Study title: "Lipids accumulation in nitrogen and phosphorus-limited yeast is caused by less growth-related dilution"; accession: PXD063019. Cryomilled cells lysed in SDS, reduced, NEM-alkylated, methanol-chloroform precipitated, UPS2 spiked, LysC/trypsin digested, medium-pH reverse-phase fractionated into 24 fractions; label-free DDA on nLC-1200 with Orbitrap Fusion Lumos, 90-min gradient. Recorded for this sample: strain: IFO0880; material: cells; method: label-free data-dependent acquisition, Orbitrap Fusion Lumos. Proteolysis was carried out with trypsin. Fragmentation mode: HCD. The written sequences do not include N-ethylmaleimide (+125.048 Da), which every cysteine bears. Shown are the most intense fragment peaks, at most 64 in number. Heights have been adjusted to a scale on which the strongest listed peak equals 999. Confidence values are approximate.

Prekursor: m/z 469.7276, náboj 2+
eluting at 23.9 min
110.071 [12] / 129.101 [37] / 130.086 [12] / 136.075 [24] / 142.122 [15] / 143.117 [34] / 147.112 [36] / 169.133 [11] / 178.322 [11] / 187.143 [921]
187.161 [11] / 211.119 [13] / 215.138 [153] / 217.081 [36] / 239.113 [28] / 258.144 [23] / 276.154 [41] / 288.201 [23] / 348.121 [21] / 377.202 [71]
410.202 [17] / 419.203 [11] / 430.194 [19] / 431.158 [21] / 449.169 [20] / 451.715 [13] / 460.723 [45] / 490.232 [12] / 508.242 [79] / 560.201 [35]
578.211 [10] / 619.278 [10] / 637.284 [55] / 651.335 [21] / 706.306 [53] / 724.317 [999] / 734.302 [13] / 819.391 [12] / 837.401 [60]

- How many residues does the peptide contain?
  Number of residues: 8.

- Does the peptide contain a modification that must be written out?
  No modification to report.

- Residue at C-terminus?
  Lysine (K)

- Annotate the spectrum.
  - y1 +K, 147.11
- y2 +E, 276.15
- y3 +T, 377.20
- y4 +M, 508.24
- y5 +E, 637.28
- y6 +S, 724.32
- y7 +L, 837.40
- y7^2, 419.20
- b2 +TL, 215.14
- y1-H2O, 129.10
- y1-NH3, 130.09
- y2-H2O, 258.14
- y4-H2O, 490.23
- y5-H2O, 619.28
- y6-H2O, 706.31
- y7-H2O, 819.39
- y7-H2O^2, 410.20
- a2, 187.14
- precursor-H2O^2, 460.72
- SE internal, 217.08
- SEM internal, 348.12
- SEMT internal, 449.17

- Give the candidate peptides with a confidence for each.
  TLSEMTEK - very high, 99%

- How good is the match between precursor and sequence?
  Theoretical m/z 469.7286; mass error -2.1 ppm.

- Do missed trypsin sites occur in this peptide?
  No site was missed.

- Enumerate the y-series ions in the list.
  y1, y2, y3, y4, y5, y6 and y7.